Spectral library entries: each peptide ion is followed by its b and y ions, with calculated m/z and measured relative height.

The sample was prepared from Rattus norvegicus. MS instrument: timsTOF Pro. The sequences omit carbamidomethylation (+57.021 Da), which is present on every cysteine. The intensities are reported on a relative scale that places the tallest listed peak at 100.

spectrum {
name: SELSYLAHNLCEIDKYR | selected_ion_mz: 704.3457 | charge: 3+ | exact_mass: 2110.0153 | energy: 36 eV
217.082 / 66 "b2"
330.166 / 69 "b3"
417.198 / 70 "b4"
466.277 / 56 "y3"
580.261 / 100 "b5"
581.304 / 27 "y4"
674.327 / 7 "y10++"
694.388 / 39 "y5"
709.846 / 90 "y11++"
764.383 / 47 "b7"
766.388 / 57 "y12++"
823.431 / 31 "y6"
847.920 / 63 "y13++"
891.436 / 55 "y14++"
947.978 / 47 "y15++"
983.461 / 80 "y7"
1012.499 / 15 "y16++"
1015.484 / 30 "b9"
1096.546 / 50 "y8"
1210.589 / 42 "y9"
}

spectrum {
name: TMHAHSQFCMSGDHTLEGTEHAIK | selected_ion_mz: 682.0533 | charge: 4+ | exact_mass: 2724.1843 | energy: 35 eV
331.234 / 36 "y3"
397.174 / 100 "b7++"
441.191 / 30 "b4"
468.293 / 38 "y4"
470.708 / 41 "b8++"
550.724 / 38 "b9++"
578.250 / 44 "b5"
597.336 / 31 "y5"
618.323 / 40 "y11++"
665.282 / 41 "b6"
698.383 / 34 "y6"
704.347 / 38 "y13++"
747.863 / 5 "y14++"
755.405 / 61 "y7"
793.341 / 22 "b7"
813.383 / 55 "y15++"
814.314 / 35 "b14++"
884.447 / 33 "y8"
893.398 / 31 "y16++"
940.409 / 19 "b8"
966.933 / 39 "y17++"
985.901 / 49 "b17++"
997.531 / 13 "y9"
1014.411 / 30 "b18++"
1074.478 / 30 "y19++"
1098.579 / 15 "y10"
1129.457 / 29 "b20++"
}

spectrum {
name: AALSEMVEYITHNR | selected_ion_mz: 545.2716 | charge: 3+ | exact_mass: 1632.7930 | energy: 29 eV
289.162 / 68 "y2"
426.221 / 32 "y3"
527.268 / 41 "y4"
640.353 / 54 "y5"
646.309 / 100 "y10++"
689.825 / 37 "y11++"
746.367 / 71 "y12++"
803.416 / 21 "y6"
932.458 / 17 "y7"
1031.527 / 29 "y8"
1162.567 / 17 "y9"
1291.610 / 16 "y10"
}

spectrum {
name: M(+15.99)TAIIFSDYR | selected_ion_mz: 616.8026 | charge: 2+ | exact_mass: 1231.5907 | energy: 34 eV
249.090 / 55 "b2"
320.127 / 54 "b3"
338.182 / 49 "y2"
433.212 / 19 "b4"
453.209 / 49 "y3"
540.241 / 48 "y4"
687.310 / 49 "y5"
780.396 / 16 "b7"
800.394 / 82 "y6"
895.423 / 14 "b8"
913.478 / 100 "y7"
984.515 / 53 "y8"
1085.563 / 15 "y9"
}

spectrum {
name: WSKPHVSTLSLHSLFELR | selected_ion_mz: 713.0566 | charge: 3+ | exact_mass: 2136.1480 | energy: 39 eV
288.203 / 93 "y2"
451.248 / 83 "y7++"
507.790 / 100 "y8++"
564.314 / 67 "y4"
607.848 / 92 "y10++"
677.398 / 74 "y5"
764.430 / 76 "y6"
901.489 / 61 "y7"
923.473 / 47 "b8"
925.483 / 15 "b16++"
1014.573 / 99 "y8"
1101.605 / 44 "y9"
1214.689 / 37 "y10"
}

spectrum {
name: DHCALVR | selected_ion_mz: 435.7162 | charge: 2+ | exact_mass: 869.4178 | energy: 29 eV
253.093 / 100 "b2"
413.124 / 24 "b3"
458.309 / 72 "y4"
484.161 / 33 "b4"
597.245 / 68 "b5"
618.339 / 77 "y5"
}

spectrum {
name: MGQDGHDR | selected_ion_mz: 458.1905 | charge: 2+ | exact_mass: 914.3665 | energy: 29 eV
290.146 / 15 "y2"
427.205 / 20 "y3"
484.226 / 34 "y4"
599.253 / 85 "y5"
727.312 / 36 "y6"
741.262 / 17 "b7"
784.333 / 100 "y7"
}

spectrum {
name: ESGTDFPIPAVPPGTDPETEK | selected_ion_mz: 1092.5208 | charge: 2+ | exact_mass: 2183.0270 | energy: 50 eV
490.178 / 58 "b5"
603.298 / 99 "y5"
637.246 / 40 "b6"
718.325 / 42 "y6"
734.299 / 48 "b7"
847.383 / 58 "b8"
876.395 / 83 "y8"
973.447 / 48 "y9"
1015.473 / 75 "b10"
1070.500 / 58 "y10"
1114.542 / 100 "b11"
1169.568 / 41 "y11"
1240.606 / 26 "y12"
1337.658 / 38 "y13"
}

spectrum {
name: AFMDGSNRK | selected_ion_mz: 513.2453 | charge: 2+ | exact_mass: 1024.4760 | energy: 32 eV
417.257 / 24 "y3"
504.289 / 28 "y4"
561.310 / 76 "y5"
676.337 / 100 "y6"
807.378 / 93 "y7"
954.446 / 33 "y8"
}

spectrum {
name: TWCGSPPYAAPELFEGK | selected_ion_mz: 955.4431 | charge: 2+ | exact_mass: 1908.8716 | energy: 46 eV
448.165 / 100 "b3"
480.245 / 38 "y4"
505.186 / 74 "b4"
592.218 / 30 "b5"
786.324 / 53 "b7"
819.425 / 86 "y7"
890.462 / 64 "y8"
949.387 / 74 "b8"
1020.424 / 74 "b9"
1091.462 / 61 "b10"
1124.562 / 42 "y10"
1318.668 / 68 "y12"
1622.752 / 47 "y15"
}

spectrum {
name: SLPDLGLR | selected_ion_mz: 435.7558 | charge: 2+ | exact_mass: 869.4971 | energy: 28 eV
345.224 / 8 "y3"
458.309 / 17 "y4"
573.336 / 52 "y5"
670.388 / 100 "y6"
783.472 / 5 "y7"
}

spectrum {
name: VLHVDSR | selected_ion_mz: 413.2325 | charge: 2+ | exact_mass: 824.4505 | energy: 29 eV
262.151 / 100 "y2"
377.178 / 66 "y3"
476.246 / 68 "y4"
613.305 / 83 "y5"
726.389 / 50 "y6"
}

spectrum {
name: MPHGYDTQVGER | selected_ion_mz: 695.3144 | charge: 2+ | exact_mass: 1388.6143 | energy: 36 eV
689.358 / 100 "y6"
701.271 / 98 "b6"
804.385 / 31 "y7"
967.448 / 27 "y8"
1024.469 / 87 "y9"
1029.446 / 48 "b9"
1161.528 / 76 "y10"
1258.581 / 66 "y11"
}